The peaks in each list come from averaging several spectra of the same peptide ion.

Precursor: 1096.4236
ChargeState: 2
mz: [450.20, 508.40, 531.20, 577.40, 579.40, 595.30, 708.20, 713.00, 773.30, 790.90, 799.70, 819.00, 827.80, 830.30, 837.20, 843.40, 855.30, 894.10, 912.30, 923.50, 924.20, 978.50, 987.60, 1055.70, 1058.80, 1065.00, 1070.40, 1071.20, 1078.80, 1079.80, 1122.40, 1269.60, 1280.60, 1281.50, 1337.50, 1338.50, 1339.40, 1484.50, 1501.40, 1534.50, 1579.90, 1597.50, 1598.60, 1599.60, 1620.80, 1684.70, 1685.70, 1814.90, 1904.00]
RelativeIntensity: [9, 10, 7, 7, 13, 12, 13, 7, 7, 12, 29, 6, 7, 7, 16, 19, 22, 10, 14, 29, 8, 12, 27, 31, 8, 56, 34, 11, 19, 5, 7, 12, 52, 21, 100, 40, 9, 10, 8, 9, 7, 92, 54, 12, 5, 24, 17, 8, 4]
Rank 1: M[+15.9949]AC[+57.0215]ESPYGPIM[+15.9949]SQEEC[+57.0215]DR (firm, 99%)
Elemental formula: C86H134N24O35S4
Calculated monoisotopic mass: 2190.8326 Da
Bond coverage: 10 of 17
Source protein: Carboxypeptidase Y (cpy1, O13849)
Residues: 774-791
Organism: Schizosaccharomyces pombe
Order not shown by the fragments: M1-A2, C3-E4, P6-Y7, P9-I10, S12-Q13, C16-R18
Explained peaks: 450.20 y3 | 508.40 b4 | 577.40 b5-H2O | 579.40 y4 | 595.30 b5 | 708.20 y5 | 799.70 y13^2 | 837.20 b7-H2O | 855.30 b7 | 912.30 b8 | 923.50 y7 | 978.50 y16-H2O^2 | 987.60 y16^2 | 1070.40 y8 | 1122.40 b10 | 1269.60 b11 | 1280.60 y10 | 1281.50 y10 isotope | 1337.50 y11 | 1338.50 y11 isotope | 1484.50 b13 | 1579.90 y13-H2O | 1597.50 y13 | 1598.60 y13 isotope | 1684.70 y14 | 1685.70 y14 isotope

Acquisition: In terms of species, the sample is from Schizosaccharomyces pombe. The fragments were produced by CID. MS2 resolution: low (0.5 m/z tolerance).